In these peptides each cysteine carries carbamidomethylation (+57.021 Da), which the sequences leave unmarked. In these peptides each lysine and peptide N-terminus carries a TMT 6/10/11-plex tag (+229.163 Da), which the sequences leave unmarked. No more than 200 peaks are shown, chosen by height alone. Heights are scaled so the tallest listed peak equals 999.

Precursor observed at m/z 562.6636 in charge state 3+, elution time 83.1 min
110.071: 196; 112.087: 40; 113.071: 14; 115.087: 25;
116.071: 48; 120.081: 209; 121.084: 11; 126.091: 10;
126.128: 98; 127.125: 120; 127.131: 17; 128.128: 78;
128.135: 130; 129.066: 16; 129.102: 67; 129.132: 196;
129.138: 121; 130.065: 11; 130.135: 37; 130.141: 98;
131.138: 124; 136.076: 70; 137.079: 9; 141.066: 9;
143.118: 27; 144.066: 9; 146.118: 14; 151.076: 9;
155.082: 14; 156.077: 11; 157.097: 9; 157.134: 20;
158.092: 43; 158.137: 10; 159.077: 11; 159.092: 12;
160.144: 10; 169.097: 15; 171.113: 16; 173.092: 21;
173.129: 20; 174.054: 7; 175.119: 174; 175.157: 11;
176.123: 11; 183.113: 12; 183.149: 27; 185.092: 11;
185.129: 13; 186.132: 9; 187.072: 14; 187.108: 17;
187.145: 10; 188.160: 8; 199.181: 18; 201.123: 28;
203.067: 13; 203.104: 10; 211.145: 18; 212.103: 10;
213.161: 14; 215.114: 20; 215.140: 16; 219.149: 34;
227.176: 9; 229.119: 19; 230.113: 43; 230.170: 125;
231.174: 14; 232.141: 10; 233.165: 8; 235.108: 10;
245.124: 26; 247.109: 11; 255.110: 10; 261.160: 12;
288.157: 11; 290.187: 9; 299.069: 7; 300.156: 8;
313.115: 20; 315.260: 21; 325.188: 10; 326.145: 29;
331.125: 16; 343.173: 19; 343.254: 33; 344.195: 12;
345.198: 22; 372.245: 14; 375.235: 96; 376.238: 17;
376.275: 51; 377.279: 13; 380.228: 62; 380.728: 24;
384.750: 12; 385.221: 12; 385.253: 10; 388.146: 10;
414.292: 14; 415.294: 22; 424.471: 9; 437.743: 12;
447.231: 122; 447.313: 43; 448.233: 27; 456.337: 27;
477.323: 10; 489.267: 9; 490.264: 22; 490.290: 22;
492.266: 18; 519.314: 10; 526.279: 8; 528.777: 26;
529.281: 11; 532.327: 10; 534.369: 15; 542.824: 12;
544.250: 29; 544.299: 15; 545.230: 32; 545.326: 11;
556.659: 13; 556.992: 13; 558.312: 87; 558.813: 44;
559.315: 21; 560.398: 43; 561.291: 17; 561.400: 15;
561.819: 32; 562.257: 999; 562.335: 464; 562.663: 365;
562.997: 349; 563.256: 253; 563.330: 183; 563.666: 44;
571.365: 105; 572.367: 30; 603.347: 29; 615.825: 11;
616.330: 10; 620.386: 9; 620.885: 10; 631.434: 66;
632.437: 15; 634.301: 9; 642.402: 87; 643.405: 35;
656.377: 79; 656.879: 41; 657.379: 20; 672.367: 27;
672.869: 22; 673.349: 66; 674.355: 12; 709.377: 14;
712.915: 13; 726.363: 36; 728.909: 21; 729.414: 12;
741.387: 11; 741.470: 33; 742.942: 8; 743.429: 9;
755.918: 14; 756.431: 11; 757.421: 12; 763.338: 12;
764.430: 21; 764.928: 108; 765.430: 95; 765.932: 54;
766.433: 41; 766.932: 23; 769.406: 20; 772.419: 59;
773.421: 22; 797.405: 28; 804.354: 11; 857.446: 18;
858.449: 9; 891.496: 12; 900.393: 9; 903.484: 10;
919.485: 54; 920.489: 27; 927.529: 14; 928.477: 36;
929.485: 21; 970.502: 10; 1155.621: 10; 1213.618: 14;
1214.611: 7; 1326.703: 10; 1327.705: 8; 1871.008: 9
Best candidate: ILDAVADRLDISR
Match probability: 0.99
Also possible: none
Mods: only the fixed ones
Molecular formula: C70[13C]4H129N20[15N]O23
Calculated monoisotopic mass: 1684.9675 Da
Precursor mass error: +0.9 ppm
Intensity explained: 43%
Bond coverage: 12 of 12
Protein match: Beta-ketoacyl-[acyl-carrier-protein] synthase III (fabH, Q31N84)
Location: 264-276
Protein's organism: Synechococcus elongatus
Measured neutral mass: 1684.969 Da
Fragment ions: 112.087 R-NH3 immonium, 126.128 reporter, 127.125 reporter, 127.131 reporter, 128.128 reporter, 128.135 reporter, 129.132 reporter, 129.138 reporter, 130.135 reporter, 130.141 reporter, 131.138 reporter, 158.092 y1-NH3, 175.119 y1, 176.123 y1 13C, 230.170 cleaved tag, 231.174 cleaved tag 13C, 245.124 y2-NH3, 300.156 int. LDA, 315.260 a1, 343.173 int. ADR, 343.254 b1, 375.235 y3, 376.238 y3 13C, 380.228 y6(2+), 380.728 y6(2+) 13C, 385.221 int. DRL, 437.743 y7(2+), 456.337 b2, 490.264 y4, 556.659 prec-H2O(3+), 556.992 prec-H2O(3+) 13C, 558.312 y10(2+), 558.813 y10(2+) 13C, 559.315 y10(2+) 13C2, 562.663 prec(3+), 562.997 prec(3+) 13C, 563.330 prec(3+) 13C2, 563.666 prec(3+) 13C3, 571.365 b3, 572.367 b3 13C, 603.347 y5, 615.825 y11(2+), 616.330 y11(2+) 13C, 642.402 b4, 643.405 b4 13C, 656.377 b10(2+), 656.879 b10(2+) 13C, 657.379 b10(2+) 13C2, 672.367 y12(2+), 672.869 y12(2+) 13C, 712.915 b11(2+), 741.470 b5, 756.431 b12(2+), 857.446 y7-NH3, 858.449 y7-NH3 13C, 927.529 b7, 928.477 y8-NH3, 929.485 y8-NH3 13C, 1213.618 y11-NH3, 1214.611 y11-NH3 13C, 1326.703 y12-NH3, 1327.705 y12-NH3 13C

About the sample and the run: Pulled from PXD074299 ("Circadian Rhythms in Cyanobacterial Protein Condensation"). The sample derives from Synechococcus elongatus PCC 7942 = FACHB-805. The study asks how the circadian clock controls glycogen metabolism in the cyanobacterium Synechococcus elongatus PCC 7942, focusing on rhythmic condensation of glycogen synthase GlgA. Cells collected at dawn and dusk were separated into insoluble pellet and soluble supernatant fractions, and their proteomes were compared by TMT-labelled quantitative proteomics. Recorded for this sample: strain: PCC 7942; time: dawn; extract: insoluble pellet fraction. Proteolytic enzyme: trypsin. Recorded with HCD fragmentation (instrument: Orbitrap Fusion Lumos).